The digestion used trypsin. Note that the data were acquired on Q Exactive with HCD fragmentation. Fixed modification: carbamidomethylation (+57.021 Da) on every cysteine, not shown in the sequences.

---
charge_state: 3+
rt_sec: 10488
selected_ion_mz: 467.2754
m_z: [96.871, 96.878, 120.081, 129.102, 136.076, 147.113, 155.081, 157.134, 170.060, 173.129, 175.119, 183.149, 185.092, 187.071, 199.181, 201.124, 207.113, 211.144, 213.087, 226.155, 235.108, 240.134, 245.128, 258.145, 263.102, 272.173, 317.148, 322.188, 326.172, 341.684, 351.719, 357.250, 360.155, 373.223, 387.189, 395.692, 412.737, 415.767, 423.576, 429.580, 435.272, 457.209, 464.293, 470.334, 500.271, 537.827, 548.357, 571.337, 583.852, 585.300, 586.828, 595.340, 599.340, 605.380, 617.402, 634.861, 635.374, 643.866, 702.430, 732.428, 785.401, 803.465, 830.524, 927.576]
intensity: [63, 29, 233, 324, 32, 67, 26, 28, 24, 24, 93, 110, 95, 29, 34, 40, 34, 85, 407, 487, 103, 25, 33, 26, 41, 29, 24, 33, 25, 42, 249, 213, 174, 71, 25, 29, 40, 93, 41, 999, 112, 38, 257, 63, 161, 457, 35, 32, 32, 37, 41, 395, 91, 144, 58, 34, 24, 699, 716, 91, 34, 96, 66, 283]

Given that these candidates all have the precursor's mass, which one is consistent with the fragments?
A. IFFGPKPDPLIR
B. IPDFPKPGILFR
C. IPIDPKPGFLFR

Pick B, IPDFPKPGILFR. Totals of matched b and y ions: 3 for A, 16 for B and 6 for C.

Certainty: very high, 99%
Fragment matches: [(429.580, "y11^3"), (702.430, "y6"), (643.866, "y11^2"), (226.155, "PK internal"), (537.827, "y9^2"), (213.087, "PD internal"), (595.340, "y10^2"), (927.576, "y8"), (464.293, "y8^2"), (351.719, "y6^2"), (120.081, "Imm-F"), (360.155, "PDF internal"), (605.380, "y5"), (435.272, "y3"), (183.149, "a2"), (235.108, "DF-CO internal"), (185.092, "PD-CO internal"), (175.119, "y1"), (415.767, "y7^2"), (211.144, "b2"), (373.223, "FPK internal"), (830.524, "y7"), (586.828, "y10-NH3^2"), (263.102, "DF internal"), (457.209, "PDFP internal"), (585.300, "PDFPK internal"), (548.357, "y4"), (634.861, "y11-H2O^2"), (322.188, "y2"), (245.128, "FP internal"), (155.081, "PG internal"), (326.172, "b3")]